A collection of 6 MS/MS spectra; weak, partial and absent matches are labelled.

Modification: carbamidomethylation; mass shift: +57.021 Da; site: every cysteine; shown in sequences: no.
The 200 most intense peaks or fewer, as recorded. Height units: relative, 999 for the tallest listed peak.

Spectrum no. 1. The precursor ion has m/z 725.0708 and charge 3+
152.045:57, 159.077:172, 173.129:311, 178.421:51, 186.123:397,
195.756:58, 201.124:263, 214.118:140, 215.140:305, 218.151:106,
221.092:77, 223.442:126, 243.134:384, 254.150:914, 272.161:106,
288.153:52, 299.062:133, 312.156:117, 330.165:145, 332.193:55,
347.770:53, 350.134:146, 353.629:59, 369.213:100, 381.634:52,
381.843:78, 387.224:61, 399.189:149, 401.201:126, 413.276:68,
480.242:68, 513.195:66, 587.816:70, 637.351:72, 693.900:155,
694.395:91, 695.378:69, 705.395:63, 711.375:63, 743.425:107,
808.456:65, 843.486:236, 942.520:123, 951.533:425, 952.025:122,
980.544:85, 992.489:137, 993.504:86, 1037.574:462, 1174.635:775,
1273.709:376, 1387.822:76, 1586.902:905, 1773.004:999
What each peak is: 218.15 [y2] | 711.38 [y6] | 980.54 [y8] | 1037.57 [y9] | 1174.64 [y10] | 587.82 [y10^2] | 1273.71 [y11] | 637.35 [y11^2] | 693.90 [y12^2] | 743.43 [y13^2] | 1586.90 [y14] | 843.49 [y15^2] | 1773.00 [y16] | 951.53 [y17^2] | 159.08 [b2] | 272.16 [b3] | 401.20 [b4] | 201.12 [y2-NH3] | 942.52 [y17-H2O^2] | 254.15 [b3-H2O] | 215.14 [internal LE-CO] | 243.13 [internal LE] | 288.15 [internal SVT] | 312.16 [internal SLE-H2O] | 330.17 [internal SLE] | 387.22 [internal SVTV] | 413.28 [internal VTVI]
Candidate: ASLESVTVIVHGK[Acetyl]VHENLAK
Assignment confidence: probable, 85%

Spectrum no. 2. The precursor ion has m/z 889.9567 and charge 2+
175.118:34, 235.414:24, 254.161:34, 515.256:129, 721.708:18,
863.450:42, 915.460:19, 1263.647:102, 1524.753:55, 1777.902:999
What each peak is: 175.12 [y1] | 515.26 [y4] | 915.46 [y8] | 1524.75 [y13] | 254.16 [b2] | 863.45 [b7] | 1263.65 [b11] | 1777.90 [parent]
Candidate: PRPIHFDLTADNPER isolated at M+1
Assignment confidence: probable, 90%

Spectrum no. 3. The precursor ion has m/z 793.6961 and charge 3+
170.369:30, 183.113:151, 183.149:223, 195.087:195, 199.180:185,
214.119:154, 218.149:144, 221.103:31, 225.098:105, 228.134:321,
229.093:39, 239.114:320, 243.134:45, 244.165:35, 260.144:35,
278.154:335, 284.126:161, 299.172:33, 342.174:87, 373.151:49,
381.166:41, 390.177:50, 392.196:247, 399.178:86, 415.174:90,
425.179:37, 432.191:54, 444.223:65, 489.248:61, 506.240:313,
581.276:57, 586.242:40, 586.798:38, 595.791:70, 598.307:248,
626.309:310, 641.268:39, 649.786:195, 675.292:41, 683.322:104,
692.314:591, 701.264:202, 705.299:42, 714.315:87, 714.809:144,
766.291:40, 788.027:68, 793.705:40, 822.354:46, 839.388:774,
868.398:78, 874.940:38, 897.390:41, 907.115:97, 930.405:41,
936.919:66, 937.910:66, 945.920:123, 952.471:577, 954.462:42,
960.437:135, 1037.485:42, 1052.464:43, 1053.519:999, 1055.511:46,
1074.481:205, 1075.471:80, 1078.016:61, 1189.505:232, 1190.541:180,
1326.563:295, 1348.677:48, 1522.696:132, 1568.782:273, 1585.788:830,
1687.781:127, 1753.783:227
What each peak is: 278.15 [y2] | 392.20 [y3] | 506.24 [y4] | 692.31 [y5] | 839.39 [y6] | 952.47 [y7] | 1053.52 [y8] | 595.79 [y9^2] | 1753.78 [y15] | 945.92 [y16^2] | 228.13 [b3] | 342.17 [b4] | 489.25 [b5] | 626.31 [b6] | 683.32 [b7] | 960.44 [b10] | 1075.47 [b11] | 1189.51 [b12] | 1326.56 [b13] | 714.32 [b14^2] | 1687.78 [b16] | 260.14 [y2-H2O] | 675.29 [y5-NH3] | 822.35 [y6-NH3] | 586.80 [y9-H2O^2] | 868.40 [y15-H2O^2] | 936.92 [y16-H2O^2] | 390.18 [b9-H2O^2] | 586.24 [b12-H2O^2] | 705.30 [b14-H2O^2] | 1522.70 [b15-H2O] | 598.31 [a6] | 788.03 [parent-NH3^3] | 195.09 [internal HG] | 214.12 [internal VN] | 221.10 [internal HT-H2O] | 229.09 [internal NN] | 239.11 [internal HT] | 399.18 [internal NFH] | 415.17 [internal WNN]
Candidate: GAVNFHGGGYN[Deamidated]NHTLFWNNMK
Assignment confidence: uncertain, 50%
Could also be: GAVNFHGGGYNN[Deamidated]HTLFWNNMK (uncertain, 45%)

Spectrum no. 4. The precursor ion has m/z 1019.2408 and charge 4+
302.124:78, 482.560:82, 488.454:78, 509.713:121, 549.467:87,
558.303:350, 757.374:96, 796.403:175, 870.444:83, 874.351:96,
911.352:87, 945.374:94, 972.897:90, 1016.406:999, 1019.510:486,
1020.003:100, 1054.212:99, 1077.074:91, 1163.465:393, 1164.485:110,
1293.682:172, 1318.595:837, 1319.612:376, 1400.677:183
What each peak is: 796.40 [y7] | 1318.60 [y12] | 1077.07 [y19^2] | 945.37 [b9] | 1016.41 [b10] | 1163.47 [b11] | 757.37 [y14-NH3^2]
Candidate: HNFSGDESAAFLANMDTLKIHLMLVGGNYMGNHELAR
Assignment confidence: uncertain, 60%

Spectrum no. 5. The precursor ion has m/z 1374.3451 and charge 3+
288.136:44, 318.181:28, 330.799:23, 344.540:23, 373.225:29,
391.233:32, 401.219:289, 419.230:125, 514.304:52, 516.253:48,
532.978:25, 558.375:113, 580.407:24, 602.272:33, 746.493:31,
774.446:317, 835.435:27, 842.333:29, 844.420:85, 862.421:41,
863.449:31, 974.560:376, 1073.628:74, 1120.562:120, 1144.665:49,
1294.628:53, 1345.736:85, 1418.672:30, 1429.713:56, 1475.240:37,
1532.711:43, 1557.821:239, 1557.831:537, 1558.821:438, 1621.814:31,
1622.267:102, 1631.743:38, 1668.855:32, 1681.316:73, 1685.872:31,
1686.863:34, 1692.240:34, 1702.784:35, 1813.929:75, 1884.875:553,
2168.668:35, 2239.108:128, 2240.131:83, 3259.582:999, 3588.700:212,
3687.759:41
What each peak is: none made
Candidate: not identified

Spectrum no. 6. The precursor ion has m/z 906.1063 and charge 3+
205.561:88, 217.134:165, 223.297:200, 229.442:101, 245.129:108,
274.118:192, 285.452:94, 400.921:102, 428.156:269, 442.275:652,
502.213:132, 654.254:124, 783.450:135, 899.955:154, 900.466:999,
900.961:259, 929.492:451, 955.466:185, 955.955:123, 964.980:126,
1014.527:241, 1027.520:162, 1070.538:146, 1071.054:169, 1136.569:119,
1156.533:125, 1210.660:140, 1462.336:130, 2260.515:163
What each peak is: 442.28 [y4] | 783.45 [y7] | 1027.52 [y9] | 900.47 [y16^2] | 964.98 [y17^2] | 1014.53 [y18^2] | 1071.05 [y19^2] | 1136.57 [y20^2] | 955.96 [y17-H2O^2] | 428.16 [b4-NH3] | 217.13 [internal PF-CO] | 245.13 [internal PF] | 274.12 [internal SW] | 900.96 [y16^2+i]
Candidate: NGSWMIVEPFAN[Deamidated]DKVEDNLNPLGR
Assignment confidence: favoured, 80%

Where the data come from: Sample organism: Nitrososphaera viennensis EN76. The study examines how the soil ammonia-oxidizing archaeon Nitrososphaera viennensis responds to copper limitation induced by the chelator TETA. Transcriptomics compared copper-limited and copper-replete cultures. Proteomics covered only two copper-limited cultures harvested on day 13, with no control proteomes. Biomass filtered, bead-beating lysis, TRIzol protein extraction, methanol/acetone wash, in-solution Lys-C/trypsin digestion, desalting; 0.5 µg peptides on EASY-Spray C18, label-free DDA HCD on Q Exactive Plus. The digestion used trypsin. Acquisition was done on Q Exactive Plus. The peak lists were processed by MaxQuant, which moves fragments of known charge to their 1+ m/z.